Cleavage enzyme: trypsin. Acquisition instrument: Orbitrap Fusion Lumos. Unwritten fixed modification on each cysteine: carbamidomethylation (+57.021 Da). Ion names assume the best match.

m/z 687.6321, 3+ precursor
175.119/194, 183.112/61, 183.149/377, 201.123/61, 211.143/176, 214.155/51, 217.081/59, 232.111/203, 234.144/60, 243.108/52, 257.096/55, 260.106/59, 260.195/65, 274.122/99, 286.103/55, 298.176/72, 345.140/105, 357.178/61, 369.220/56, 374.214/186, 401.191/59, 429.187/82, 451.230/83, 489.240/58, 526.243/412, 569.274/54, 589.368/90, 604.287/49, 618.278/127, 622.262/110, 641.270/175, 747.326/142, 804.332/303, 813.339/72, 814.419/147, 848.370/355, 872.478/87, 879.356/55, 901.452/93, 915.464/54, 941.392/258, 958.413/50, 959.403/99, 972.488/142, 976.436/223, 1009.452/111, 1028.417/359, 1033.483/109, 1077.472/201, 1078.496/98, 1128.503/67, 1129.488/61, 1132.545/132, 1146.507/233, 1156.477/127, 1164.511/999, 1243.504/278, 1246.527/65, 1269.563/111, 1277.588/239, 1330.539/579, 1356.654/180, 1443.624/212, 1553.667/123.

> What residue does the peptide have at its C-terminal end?
The residue is arginine (R).

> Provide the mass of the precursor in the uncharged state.
2059.874 Da [(m/z − 1.00728) × 3].

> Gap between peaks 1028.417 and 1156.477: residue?
The gap amounts to 128.060; the matching residue is glutamine (Q) at residue mass 128.059.

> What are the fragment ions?
y1 (175.119), y4 (526.243), y5 (641.270), y6 (804.332), y7 (941.392), y8 (1028.417), y9 (1156.477), y10 (1243.504), y10++ (622.262), y11 (1330.539), y12 (1443.624), b2 (274.122), y13-H2O (1553.667), int(SEQ) (345.140)

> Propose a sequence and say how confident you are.
1) LCSEQLSSQSHYDYGMR: very strong

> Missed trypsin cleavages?
Zero.

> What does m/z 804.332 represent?
At m/z 804.332: y6, corresponding to the last 6 residues (YDYGMR), charge 1+.

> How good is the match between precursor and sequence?
Theoretical m/z = 687.6315, thus error = +0.8 ppm.

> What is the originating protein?
AAA+ ATPase domain-containing protein (g.20111, A0A1B6F6A7, Cuerna arida), residues 6 to 22.